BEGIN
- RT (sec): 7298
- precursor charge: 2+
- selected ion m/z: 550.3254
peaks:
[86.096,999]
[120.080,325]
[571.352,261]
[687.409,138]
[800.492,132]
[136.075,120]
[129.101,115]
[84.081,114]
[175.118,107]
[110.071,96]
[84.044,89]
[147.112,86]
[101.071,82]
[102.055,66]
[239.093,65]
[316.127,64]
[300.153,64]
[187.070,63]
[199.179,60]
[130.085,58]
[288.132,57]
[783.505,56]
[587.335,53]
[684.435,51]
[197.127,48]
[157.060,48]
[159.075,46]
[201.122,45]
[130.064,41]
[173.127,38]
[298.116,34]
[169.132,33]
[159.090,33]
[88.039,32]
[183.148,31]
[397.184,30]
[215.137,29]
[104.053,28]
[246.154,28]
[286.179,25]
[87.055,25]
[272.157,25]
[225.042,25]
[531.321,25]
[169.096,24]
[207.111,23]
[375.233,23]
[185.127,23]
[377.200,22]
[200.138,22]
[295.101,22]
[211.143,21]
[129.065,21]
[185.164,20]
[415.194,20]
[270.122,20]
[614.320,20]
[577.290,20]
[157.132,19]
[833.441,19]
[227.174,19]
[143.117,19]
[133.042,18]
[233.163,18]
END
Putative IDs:
1. DAIISQLLAR [0.70]
Precursor neutral mass: 1098.636 Da
Peak assignments:
175.118: y1+
246.154: y2+
687.409: y6+
800.492: y7+
187.070: b2+
300.153: b3+
88.039: a1+
159.075: a2+
272.157: a3+
84.044: immonium Q-NH3
86.096: immonium L/I
101.071: immonium Q

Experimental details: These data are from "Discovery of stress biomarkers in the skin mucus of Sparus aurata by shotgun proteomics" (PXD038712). In terms of species, the sample is from Sparus aurata. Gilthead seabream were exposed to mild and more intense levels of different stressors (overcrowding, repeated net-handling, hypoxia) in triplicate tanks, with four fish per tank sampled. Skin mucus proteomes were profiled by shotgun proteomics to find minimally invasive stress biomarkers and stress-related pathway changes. Digestion was done with trypsin. Measured on Q Exactive.